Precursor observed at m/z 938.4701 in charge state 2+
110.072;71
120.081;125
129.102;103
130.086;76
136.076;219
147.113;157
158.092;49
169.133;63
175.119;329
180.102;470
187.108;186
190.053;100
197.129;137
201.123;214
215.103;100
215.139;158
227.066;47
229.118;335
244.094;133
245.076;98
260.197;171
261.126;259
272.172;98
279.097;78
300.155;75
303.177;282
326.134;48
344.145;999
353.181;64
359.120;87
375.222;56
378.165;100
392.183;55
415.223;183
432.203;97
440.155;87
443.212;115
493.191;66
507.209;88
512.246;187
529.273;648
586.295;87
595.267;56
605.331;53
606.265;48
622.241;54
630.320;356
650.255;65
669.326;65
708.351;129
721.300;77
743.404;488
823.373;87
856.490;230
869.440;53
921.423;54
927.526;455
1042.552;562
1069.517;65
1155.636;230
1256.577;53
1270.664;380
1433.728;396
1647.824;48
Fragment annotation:
| m/z | ion |
|---|---|
| 175.12 | y1 |
| 303.18 | y2 |
| 529.27 | y4 |
| 630.32 | y5 |
| 743.40 | y6 |
| 856.49 | y7 |
| 927.53 | y8 |
| 1042.55 | y9 |
| 1155.64 | y10 |
| 1270.66 | y11 |
| 1433.73 | y12 |
| 1647.82 | y14 |
| 229.12 | b2 |
| 344.15 | b3 |
| 443.21 | b4 |
| 721.30 | b6 |
| 158.09 | y1-NH3 |
| 512.25 | y4-NH3 |
| 326.13 | b3-H2O |
| 201.12 | a2 |
| 187.11 | int DV-CO |
| 197.13 | int LT-H2O |
| 215.10 | int DV |
| 215.14 | int LT |
| 227.07 | int ED-H2O |
| 245.08 | int ED |
| 279.10 | int YD |
| 300.16 | int IDA |
| 378.17 | int DVY |
| 392.18 | int YDI |
| 493.19 | int DVYD |
| 507.21 | int EDVY |
| 136.08 | immonium Y |
Best match: VEDVYDIDAILTPEQR
ID confidence: almost certain
Formula: C82H130N20O30
Calculated mass: 1874.9262 Da
Precursor error: -0.3 ppm
Protein match: SFRICE_020535 (SFRICE_020535, A0A2H1VUL7)
Location: 180-195
Taxon: Spodoptera frugiperda

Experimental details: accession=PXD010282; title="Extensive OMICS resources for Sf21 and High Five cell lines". Species in the dataset: Spodoptera frugiperda and Trichoplusia ni. Conditions of this sample: strain: Sf21; material: cells; extract: tryptic peptides, high pH reversed-phase prefractionated; method: MaxQuant Andromeda peak list, HCD FTMS. The proteins had been digested by trypsin. Where isotope peaks gave a fragment's charge, it was converted to its singly charged m/z.